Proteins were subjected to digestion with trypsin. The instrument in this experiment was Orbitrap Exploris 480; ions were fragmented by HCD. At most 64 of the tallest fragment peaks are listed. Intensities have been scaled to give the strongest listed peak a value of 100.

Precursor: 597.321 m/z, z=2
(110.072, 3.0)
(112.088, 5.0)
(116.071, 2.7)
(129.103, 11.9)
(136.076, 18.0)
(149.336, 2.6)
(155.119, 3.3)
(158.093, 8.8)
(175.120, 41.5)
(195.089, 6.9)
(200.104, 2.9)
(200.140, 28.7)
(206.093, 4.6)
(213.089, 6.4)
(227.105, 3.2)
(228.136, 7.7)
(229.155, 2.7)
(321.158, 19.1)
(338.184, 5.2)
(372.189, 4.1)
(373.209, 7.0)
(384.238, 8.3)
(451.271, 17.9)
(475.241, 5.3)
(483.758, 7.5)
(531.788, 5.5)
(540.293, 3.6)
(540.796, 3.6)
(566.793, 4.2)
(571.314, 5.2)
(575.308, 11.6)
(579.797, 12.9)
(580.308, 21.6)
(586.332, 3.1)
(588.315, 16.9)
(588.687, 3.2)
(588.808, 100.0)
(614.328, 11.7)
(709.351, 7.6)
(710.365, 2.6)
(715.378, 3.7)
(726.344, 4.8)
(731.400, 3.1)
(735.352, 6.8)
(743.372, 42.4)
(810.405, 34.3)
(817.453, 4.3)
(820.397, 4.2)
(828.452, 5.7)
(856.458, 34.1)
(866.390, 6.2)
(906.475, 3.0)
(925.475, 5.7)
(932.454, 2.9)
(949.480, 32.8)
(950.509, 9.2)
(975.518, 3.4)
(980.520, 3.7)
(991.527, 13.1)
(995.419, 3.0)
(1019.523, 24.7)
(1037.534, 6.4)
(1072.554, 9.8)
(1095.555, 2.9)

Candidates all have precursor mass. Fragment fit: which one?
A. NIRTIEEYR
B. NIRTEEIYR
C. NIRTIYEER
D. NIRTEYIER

B, i.e. NIRTEEIYR. Match counts for b and y ions: 10 for A, 15 for B, 8 for C and 10 for D.

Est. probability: 0.99
Annotated peaks: {"588.808": "precursor-NH3++", "743.372": "b6+", "175.120": "y1+", "810.405": "y6+", "856.458": "b7+", "949.480": "y7-NH3+", "200.140": "a2+", "1019.523": "b8+", "580.308": "y4+", "321.158": "y2-NH3+", "136.076": "immonium Y", "451.271": "y3+", "588.315": "precursor-H2O++", "991.527": "a8+", "614.328": "b5+", "158.093": "y1-NH3+", "384.238": "b3+", "228.136": "b2+", "709.351": "y5+", "483.758": "y7++", "531.788": "y8-NH3++", "475.241": "y7-NH3++", "338.184": "y2+", "112.088": "immonium R-NH3", "726.344": "b6-NH3+", "372.189": "b6++", "715.378": "a6+", "540.796": "y8++ M+1", "540.293": "y8++", "586.332": "a5+"}